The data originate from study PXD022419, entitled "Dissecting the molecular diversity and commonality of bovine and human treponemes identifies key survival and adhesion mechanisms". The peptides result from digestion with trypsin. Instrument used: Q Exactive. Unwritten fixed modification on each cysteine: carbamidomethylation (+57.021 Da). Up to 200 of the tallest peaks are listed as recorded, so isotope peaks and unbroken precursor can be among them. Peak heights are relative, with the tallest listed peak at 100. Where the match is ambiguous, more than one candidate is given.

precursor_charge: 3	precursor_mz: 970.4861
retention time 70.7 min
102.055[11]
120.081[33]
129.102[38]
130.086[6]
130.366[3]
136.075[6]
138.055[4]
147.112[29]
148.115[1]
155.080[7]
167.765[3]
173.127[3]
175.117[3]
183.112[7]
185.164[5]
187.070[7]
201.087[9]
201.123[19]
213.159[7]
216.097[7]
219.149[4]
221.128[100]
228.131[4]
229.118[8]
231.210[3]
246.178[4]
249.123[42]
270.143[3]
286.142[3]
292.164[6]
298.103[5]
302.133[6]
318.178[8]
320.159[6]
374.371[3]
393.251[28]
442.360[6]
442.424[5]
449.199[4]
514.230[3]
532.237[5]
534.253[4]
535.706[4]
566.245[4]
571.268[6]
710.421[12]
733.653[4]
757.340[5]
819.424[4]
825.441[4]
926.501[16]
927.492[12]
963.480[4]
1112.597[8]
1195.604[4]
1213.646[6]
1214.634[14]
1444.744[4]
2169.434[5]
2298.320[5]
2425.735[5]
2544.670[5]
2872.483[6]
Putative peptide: TFAETYKPGSTVEGEVTSVTDFGIFVK
Probability correct: 90%
Other possibilities: nothing close
Mods: none | Molecular formula: C133H201N29O44 | Calculated monoisotopic mass: 2908.4382 Da | Error: -0.6 ppm | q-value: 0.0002 | Neutral mass: 2908.436 Da | Stretches of unproven order: T1-F2, T5-V16, S18-V19, F22-I24
Interpreted peaks: 102.055: immonium E; 120.081: immonium F; 129.102: y1-H2O; 130.086: y1-NH3; 136.075: immonium Y; 147.112: y1; 148.115: y1+i; 155.080: internal PG; 173.127: internal TV-CO; 183.112: internal TV-H2O; 187.070: internal EG; 201.087: internal AE; 201.123: internal TV; 221.128: a2; 229.118: internal VE; 246.178: y2; 249.123: b2; 292.164: a3; 302.133: internal AET; 318.178: internal FGI; 320.159: b3; 393.251: y3; 449.199: b4; 532.237: b5-H2O; 571.268: internal PGSTVE; 710.421: y6; 825.441: y7; 926.501: y8; 1112.597: y10; 1213.646: y11